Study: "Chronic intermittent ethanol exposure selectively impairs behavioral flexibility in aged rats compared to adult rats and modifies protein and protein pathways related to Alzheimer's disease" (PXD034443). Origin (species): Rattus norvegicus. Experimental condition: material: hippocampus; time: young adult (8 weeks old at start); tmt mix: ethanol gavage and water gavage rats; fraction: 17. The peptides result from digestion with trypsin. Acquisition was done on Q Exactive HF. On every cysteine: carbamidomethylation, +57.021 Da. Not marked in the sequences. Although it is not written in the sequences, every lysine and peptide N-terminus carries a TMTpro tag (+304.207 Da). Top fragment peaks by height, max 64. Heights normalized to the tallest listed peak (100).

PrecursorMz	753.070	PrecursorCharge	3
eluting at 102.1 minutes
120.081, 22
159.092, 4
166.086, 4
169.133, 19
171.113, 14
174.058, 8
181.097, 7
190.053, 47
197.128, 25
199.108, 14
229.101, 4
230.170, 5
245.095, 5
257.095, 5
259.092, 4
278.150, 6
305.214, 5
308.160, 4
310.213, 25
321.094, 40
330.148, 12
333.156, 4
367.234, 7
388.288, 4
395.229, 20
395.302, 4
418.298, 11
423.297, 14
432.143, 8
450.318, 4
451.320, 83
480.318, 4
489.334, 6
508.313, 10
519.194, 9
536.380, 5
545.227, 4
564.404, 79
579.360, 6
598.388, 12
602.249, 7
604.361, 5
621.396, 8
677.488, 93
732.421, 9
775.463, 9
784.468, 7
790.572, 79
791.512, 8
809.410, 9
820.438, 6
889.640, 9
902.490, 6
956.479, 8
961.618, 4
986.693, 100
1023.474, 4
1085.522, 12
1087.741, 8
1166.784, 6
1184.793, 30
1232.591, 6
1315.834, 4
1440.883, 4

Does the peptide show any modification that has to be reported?
Nope.

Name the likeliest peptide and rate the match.
FQDNFEFIQWFK - near certain, 99%

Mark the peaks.
- 451.32: y1
- 598.39: y2
- 784.47: y3
- 809.41: b4
- 956.48: b5
- 1085.52: b6
- 1232.59: b7
- 120.08: Imm-F
- 159.09: Imm-W
- 305.21: tag ion

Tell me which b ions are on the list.
b4, b5, b6 and b7.

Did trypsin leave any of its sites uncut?
No missed cleavages.

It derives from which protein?
Microtubule-associated protein RP/EB family member 3 (Mapre3, Q5XIT1), residues 101 to 112.